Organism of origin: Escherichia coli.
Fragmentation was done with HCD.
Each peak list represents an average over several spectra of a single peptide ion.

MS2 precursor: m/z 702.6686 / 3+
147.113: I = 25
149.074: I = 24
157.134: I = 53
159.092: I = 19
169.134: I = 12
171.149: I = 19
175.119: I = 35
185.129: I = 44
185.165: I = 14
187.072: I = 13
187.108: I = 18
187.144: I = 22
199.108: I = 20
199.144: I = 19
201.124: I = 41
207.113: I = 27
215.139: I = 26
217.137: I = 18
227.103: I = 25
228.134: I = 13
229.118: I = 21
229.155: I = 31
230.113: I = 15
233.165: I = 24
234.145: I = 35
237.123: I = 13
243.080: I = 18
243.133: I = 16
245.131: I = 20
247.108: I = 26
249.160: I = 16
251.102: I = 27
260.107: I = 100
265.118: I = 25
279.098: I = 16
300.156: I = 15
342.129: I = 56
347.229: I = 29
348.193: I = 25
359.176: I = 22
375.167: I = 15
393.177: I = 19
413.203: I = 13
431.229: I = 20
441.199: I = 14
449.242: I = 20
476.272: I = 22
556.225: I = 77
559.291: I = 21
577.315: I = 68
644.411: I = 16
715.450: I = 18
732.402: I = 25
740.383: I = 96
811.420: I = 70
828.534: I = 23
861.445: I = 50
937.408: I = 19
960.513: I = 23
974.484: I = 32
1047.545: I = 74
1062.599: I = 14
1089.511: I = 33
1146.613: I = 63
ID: ALYTQPEDVDYAYTELSK, probability 99%
Bond coverage: 11 of 17; Protein's organism: Escherichia coli; Order not fixed by the main ion series: A1-L2, Q5-V9, Y13-T14
Peak assignments: 147.113: y1, 234.145: y2, 347.229: y3, 476.272: y4, 740.383: y6, 811.420: y7, 974.484: y8, 1089.511: y9, 185.129: b2, 348.193: b3, 449.242: b4, 431.229: b4-H2O, 559.291: b5-H2O, 157.134: a2, 342.129: internal-PED, 375.167: internal-YTQ-H2O, 393.177: internal-YTQ, 441.199: internal-PEDV, 556.225: internal-PEDVD